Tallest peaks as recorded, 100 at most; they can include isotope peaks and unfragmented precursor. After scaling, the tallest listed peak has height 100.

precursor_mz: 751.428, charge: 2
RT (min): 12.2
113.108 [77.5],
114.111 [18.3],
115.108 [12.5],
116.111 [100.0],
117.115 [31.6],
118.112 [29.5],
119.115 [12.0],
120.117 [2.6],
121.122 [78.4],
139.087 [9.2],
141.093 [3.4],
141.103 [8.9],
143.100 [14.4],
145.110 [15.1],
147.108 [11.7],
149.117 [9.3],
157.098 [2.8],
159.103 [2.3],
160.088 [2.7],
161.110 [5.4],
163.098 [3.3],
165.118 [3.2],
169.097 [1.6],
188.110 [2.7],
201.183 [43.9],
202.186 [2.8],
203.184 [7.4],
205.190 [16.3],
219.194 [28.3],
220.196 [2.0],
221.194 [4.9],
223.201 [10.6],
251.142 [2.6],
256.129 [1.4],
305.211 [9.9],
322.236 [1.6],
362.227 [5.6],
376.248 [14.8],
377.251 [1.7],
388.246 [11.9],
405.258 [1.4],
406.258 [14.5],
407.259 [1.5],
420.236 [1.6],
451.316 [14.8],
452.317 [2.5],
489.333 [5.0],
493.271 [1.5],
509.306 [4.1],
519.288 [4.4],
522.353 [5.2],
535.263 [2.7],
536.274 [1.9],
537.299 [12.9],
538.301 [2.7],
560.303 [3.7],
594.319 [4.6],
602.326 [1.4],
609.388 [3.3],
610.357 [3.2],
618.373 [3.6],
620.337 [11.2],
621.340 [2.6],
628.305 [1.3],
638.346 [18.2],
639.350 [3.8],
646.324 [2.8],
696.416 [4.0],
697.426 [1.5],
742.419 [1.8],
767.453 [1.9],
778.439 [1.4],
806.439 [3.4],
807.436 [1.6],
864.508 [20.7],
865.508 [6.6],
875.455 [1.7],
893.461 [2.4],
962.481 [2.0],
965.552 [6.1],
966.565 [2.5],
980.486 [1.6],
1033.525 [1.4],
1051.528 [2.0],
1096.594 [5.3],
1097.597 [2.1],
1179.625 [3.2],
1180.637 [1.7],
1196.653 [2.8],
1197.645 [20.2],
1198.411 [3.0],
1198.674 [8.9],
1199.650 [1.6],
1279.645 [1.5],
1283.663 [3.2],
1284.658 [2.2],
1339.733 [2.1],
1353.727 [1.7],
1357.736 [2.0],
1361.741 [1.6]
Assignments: reporter ion (113.11); reporter ion (114.11); reporter ion (115.11); reporter ion (116.11); reporter ion (117.12); reporter ion (118.11); reporter ion (119.12); reporter ion (120.12); reporter ion (121.12); internal PAS (256.13); tag ion (305.21); b1 (406.26); b1 isotope (407.26); y1 (451.32); y1 isotope (452.32); a2 (509.31); b2-H2O (519.29); y2 (522.35); b2 (537.30); b2 isotope (538.30); y3 (609.39); a3 (610.36); b3-H2O (620.34); b3-H2O isotope (621.34); b3 (638.35); b3 isotope (639.35); y4 (696.42); parent-H2O++ (742.42); y5 (767.45); a5 (778.44); b5 (806.44); b5 isotope (807.44); y6 (864.51); y6 isotope (865.51); b6-H2O (875.46); b6 (893.46); b7-H2O (962.48); y7 (965.55); b8-H2O (1033.53); b8 (1051.53); y8 (1096.59); y8 isotope (1097.60)
Leading candidate: [+304.2054]-TMTPASSAK[+304.2054], high, 99%
Theoretical neutral mass: 1500.8431 Da | Intensity explained: 61%

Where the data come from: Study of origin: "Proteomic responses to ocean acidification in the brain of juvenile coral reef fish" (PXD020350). Taxonomy: Acanthochromis polyacanthus. Protease for the digest: trypsin. Which instrument? Q Exactive HF.